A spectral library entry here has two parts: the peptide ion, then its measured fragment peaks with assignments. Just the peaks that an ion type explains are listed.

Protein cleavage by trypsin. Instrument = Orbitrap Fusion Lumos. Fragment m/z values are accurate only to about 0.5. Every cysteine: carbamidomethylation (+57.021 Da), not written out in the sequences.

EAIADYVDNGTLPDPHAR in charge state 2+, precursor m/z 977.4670
136.1	61	Y immonium
173.1	41	a2
175.2	97	y1
183.2	38	b2-H2O
201.2	163	b2
246.2	64	y2
286.2	36	a3
296.2	97	b3-H2O
314.2	124	b3
367.3	48	b4-H2O
383.4	28	y3
385.3	36	b4
463.3	53	y4-NH3
480.3	999	y4
481.3	82	y4 iso1
482.3	128	b5-H2O
500.2	52	b5
635.4	37	a6
645.3	56	b6-H2O
663.3	46	b6
675.4	36	y6-NH3
692.4	296	y6
693.4	34	y6 iso1
762.4	25	b7
805.5	88	y7
906.6	47	y8
963.5	112	y9
968.6	67	parent-H2O²⁺
1077.5	83	y10
1192.6	135	y11
1193.6	30	y11 iso1
1291.8	67	y12
How sure: firm